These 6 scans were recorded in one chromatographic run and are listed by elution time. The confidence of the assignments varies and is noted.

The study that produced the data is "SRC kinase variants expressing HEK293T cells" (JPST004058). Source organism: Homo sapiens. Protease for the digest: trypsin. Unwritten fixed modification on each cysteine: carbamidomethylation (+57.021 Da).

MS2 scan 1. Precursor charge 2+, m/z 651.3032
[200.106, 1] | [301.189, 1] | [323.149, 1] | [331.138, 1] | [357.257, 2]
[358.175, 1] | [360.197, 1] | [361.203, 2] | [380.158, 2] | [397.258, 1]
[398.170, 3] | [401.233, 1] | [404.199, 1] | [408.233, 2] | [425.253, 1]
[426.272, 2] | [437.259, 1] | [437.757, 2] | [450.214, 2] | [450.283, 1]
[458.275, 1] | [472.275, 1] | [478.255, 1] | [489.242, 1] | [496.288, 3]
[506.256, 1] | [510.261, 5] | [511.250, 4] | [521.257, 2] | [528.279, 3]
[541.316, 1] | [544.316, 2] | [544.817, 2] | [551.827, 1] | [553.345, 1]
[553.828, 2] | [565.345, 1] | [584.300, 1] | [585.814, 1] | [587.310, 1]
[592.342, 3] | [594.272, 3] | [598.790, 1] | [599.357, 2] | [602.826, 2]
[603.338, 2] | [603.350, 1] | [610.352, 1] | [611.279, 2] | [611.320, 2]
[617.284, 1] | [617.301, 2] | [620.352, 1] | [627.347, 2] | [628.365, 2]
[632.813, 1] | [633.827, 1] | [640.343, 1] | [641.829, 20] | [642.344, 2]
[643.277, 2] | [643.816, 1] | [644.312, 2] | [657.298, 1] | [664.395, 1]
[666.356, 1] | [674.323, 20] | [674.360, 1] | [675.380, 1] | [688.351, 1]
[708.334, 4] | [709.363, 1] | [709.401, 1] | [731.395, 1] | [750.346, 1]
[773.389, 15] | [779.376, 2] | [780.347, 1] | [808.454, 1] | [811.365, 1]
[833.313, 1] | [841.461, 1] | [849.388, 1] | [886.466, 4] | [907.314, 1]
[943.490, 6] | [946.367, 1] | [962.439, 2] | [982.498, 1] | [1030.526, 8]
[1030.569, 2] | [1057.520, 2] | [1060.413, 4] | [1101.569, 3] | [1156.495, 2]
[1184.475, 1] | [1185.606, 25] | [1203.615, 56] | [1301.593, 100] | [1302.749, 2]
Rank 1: KINS(+79.97)APSS(+79.97)PIK (likely, 70%); else KINS(+79.97)APS(+79.97)SPIK (unlikely, 15%)
Positional isomers that this scan does not fully resolve.
Labelled peaks, assuming the first:
- 1301.593: parent
- 708.334: y6
- 1060.413: y9
- 594.272: b5
- 496.288: b5-H3PO4
- 357.257: y3
- 962.439: y9-H3PO4
- 1057.520: b10-H3PO4
- 779.376: y7
- 426.272: y4-H3PO4
- 611.279: y5
- 425.253: b4-H3PO4
- 610.352: y6-H3PO4
- 946.367: y8

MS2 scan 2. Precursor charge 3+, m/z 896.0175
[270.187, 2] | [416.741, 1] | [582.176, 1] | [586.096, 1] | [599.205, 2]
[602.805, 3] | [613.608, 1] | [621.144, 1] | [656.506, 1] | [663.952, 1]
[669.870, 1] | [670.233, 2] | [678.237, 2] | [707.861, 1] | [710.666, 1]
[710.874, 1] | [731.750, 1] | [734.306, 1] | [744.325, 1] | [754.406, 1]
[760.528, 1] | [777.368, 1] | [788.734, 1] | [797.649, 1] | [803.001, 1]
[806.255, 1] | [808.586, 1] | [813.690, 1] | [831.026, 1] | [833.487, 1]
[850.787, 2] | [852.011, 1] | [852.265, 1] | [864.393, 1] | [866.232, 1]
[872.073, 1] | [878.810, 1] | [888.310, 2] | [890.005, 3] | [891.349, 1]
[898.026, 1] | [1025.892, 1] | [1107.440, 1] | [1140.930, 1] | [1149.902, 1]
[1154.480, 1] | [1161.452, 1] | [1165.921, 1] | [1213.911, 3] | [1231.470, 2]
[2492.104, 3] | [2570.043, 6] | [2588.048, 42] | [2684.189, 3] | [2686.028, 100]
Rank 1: (-17.03)-QNGSNDS(+79.97)DRY(+79.97)SDNEEDSKIELK (unlikely, 25%); else (-17.03)-QNGSNDSDRY(+79.97)S(+79.97)DNEEDSKIELK (unlikely, 20%); else (-17.03)-QNGSNDS(+79.97)DRYS(+79.97)DNEEDSKIELK (unlikely, 15%)
Positional isomers that this scan does not fully resolve.
Labelled peaks, assuming the first:
- 2686.028: parent
- 890.005: parent-H2O³⁺
- 602.805: y10²⁺
- 1213.911: b20²⁺
- 599.205: b6
- 416.741: y7²⁺
- 582.176: b6-NH3

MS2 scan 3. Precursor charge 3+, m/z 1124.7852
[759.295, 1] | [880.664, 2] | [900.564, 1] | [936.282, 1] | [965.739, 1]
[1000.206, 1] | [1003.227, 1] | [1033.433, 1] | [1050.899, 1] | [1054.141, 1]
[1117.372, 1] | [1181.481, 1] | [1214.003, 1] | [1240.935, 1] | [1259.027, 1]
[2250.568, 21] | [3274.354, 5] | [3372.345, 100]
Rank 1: GARPPAAGPGGDEDEDEEDTAPES(+79.97)ALDTS(+79.97)LDK (unlikely, 20%); else GARPPAAGPGGDEDEDEEDT(+79.97)APESALDTS(+79.97)LDK (unlikely, 15%); else GARPPAAGPGGDEDEDEEDT(+79.97)APES(+79.97)ALDTSLDK (unlikely, 10%); else GARPPAAGPGGDEDEDEEDTAPES(+79.97)ALDT(+79.97)SLDK (unlikely, 5%)
Positional isomers that this scan does not fully resolve.
Labelled peaks, assuming the first:
- 3372.345: parent
- 1259.027: b26-H3PO4²⁺

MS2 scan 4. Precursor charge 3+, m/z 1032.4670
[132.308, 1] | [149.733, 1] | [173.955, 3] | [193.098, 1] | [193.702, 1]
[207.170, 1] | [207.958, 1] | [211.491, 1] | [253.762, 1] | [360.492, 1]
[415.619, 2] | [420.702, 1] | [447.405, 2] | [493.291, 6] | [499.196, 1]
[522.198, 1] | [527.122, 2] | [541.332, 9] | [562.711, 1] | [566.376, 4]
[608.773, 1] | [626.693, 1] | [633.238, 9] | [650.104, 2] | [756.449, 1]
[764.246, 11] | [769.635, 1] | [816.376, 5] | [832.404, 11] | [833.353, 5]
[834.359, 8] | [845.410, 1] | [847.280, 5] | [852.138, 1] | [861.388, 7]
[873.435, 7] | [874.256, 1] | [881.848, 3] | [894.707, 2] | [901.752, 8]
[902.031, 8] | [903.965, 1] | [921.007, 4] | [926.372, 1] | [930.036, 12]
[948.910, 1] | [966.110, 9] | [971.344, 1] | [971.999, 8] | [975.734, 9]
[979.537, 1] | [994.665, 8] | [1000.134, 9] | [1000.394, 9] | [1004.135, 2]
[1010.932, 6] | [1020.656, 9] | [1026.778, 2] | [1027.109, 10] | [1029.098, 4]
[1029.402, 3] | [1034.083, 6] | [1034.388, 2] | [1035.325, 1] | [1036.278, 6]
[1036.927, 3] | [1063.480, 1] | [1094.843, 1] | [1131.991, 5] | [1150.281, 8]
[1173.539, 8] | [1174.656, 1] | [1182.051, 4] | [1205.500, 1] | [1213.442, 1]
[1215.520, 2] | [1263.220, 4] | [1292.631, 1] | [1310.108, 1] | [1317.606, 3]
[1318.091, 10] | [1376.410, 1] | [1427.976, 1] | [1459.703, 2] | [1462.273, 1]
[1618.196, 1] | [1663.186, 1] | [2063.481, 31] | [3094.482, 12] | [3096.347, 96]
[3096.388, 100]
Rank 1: AESSSGGGTVPS(+79.97)SAGILEQGPSPGDGS(+79.97)PPKPK (unlikely, 20%); else AESSSGGGTVPSS(+79.97)AGILEQGPSPGDGS(+79.97)PPKPK (unlikely, 20%); else AESSSGGGTVPSSAGILEQGPS(+79.97)PGDGS(+79.97)PPKPK (unlikely, 10%)
Positional isomers that this scan does not fully resolve.
Labelled peaks, assuming the first:
- 633.238: b8
- 1131.991: y22²⁺
- 833.353: b10
- 1026.778: parent-NH3³⁺
- 1459.703: y15-H3PO4

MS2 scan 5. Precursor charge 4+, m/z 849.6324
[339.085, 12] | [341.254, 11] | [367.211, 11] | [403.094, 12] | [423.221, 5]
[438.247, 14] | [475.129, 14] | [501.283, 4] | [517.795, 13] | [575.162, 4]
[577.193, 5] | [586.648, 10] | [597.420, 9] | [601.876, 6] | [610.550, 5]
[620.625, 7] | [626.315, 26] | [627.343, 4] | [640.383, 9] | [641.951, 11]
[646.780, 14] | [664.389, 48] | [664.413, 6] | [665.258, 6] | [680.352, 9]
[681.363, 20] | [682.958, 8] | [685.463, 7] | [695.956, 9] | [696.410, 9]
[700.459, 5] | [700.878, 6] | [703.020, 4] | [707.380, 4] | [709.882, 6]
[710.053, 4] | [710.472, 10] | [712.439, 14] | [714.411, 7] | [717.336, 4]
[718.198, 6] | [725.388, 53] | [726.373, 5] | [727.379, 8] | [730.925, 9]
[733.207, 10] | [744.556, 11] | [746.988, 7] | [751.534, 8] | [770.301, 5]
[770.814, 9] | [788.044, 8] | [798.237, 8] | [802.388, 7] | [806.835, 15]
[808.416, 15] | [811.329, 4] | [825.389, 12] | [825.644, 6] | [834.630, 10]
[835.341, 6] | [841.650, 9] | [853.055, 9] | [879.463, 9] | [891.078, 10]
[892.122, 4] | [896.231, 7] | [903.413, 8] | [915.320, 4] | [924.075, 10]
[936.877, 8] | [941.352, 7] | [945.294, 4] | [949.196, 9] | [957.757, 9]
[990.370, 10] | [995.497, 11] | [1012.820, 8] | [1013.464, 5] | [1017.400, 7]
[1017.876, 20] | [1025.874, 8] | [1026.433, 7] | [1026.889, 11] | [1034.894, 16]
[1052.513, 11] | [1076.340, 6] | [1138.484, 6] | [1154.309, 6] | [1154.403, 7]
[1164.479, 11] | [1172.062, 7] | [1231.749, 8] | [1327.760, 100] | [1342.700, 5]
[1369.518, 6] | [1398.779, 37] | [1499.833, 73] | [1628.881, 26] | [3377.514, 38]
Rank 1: GTEAPAVVT(+79.97)EEEDDDEETAPPVIAPRPDHTK (probable, 90%)
Bond coverage: 9 of 30
Labelled peaks:
- 1327.760: y12
- 1499.833: y14
- 725.388: b8
- 664.389: y12²⁺
- 1398.779: y13
- 1628.881: y15
- 626.315: b7
- 808.416: b9-H3PO4
- 475.129: int EDDD
- 517.795: y9²⁺
- 1164.479: b11
- 367.211: y3-H2O
- 924.075: y24³⁺
- 586.648: y16³⁺
- 879.463: y16²⁺
- 1172.062: y21-H2O²⁺
- 707.380: b8-H2O

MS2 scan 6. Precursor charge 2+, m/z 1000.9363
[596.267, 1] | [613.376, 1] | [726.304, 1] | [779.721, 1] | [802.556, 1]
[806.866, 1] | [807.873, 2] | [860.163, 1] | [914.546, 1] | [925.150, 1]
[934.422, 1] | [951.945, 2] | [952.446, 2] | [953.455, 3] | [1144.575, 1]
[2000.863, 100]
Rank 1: S(+79.97)QSSHSYDDSTLPLIDR (unlikely, 20%); else SQSSHSY(+79.97)DDSTLPLIDR (unlikely, 10%); else SQSSHS(+79.97)YDDSTLPLIDR (unlikely, 10%); else SQSS(+79.97)HSYDDSTLPLIDR (unlikely, 10%)
Positional isomers that this scan does not fully resolve.
Labelled peaks, assuming the first:
- 2000.863: parent
- 952.446: parent-H3PO4²⁺ 13C
- 951.945: parent-H3PO4²⁺
- 914.546: y8
- 613.376: y5
- 1144.575: y10